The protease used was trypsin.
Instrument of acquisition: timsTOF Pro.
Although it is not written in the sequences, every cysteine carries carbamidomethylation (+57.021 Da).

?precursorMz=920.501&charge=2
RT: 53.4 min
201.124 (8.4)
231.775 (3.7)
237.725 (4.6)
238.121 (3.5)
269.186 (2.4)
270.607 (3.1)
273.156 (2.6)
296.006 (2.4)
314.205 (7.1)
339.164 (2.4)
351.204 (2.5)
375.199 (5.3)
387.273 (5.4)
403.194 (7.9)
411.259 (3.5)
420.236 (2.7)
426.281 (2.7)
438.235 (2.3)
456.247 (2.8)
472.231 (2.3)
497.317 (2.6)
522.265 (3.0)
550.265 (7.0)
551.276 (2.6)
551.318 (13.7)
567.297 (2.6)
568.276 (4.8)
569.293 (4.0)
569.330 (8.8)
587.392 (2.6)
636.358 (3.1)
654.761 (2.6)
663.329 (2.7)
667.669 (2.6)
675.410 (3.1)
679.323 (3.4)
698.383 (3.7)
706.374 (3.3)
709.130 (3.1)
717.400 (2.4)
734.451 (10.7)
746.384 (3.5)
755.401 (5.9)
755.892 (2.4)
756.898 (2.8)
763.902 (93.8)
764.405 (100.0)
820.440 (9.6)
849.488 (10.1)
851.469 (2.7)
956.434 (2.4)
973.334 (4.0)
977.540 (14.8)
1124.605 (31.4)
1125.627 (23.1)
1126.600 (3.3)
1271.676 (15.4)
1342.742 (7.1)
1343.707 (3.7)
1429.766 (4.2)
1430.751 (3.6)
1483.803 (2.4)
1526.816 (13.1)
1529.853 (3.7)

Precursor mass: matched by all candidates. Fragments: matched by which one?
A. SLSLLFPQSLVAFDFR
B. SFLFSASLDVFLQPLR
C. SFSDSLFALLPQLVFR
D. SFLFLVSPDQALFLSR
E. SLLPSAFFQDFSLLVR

Candidate E. Number of matched b and y ions: 2 for A, 0 for B, 0 for C, 1 for D and 16 for E.

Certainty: confident
Fragment annotation:
- 387.273: y3
- 587.392: y5
- 734.451: y6
- 849.488: y7
- 977.540: y8
- 1124.605: y9
- 1271.676: y10
- 1342.742: y11
- 1429.766: y12
- 1526.816: y13
- 763.902: y13++
- 820.440: y14++
- 201.124: b2
- 314.205: b3
- 411.259: b4
- 569.330: b6
- 706.374: y12-H2O++
- 755.401: y13-NH3++
- 551.318: b6-H2O
- 698.383: b7-H2O
- 550.265: internal PSAFF
- 764.405: y13++ 13C